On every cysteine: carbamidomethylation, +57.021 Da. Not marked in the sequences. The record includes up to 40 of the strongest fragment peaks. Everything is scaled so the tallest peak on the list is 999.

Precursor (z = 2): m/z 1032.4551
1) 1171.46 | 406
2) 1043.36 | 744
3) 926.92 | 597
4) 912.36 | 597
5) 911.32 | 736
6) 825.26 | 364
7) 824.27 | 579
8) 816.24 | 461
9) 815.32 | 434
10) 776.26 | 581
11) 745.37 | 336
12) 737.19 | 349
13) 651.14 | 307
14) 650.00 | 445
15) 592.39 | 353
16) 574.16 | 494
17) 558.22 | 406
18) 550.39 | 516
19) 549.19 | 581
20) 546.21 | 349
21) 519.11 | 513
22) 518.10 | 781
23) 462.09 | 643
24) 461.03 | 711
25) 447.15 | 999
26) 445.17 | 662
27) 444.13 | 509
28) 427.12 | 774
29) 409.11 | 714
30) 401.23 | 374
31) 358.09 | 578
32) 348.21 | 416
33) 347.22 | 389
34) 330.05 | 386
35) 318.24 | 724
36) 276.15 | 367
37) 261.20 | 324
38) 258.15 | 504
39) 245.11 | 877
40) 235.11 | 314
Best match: EDLSFLTSEMSSSTSGEEK (confidence 0.99)
Modifications: none | Formula: C84H134N20O38S | Monoisotopic mass: 2062.8889 Da | Precursor mass error: +3.3 ppm | Matched intensity: 34% | Backbone bonds with an ion: 9 of 18 | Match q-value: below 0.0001 | From protein: Chromosome partition protein Smc (smc, P51834) | Residues: 852-870
Peak assignments: {"245.11": "b2", "427.12": "b4-H2O", "911.32": "y9", "445.17": "b4", "549.19": "y5", "824.27": "y8", "358.09": "b3", "574.16": "b5-H2O", "1171.46": "y11", "330.05": "a3", "276.15": "y2", "825.26": "y8 M+1", "737.19": "y7"}

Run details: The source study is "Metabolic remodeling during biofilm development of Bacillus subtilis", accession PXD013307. Taxon: Bacillus subtilis subsp. subtilis NCIB 3610 = ATCC 6051 = DSM 10. Sample details: strain: NCIB 3610; material: pellicle biofilm cells; time: 32 h. Proteolysis was carried out with trypsin. Fragmentation mode: HCD. Fragment m/z values are accurate only to about 0.5.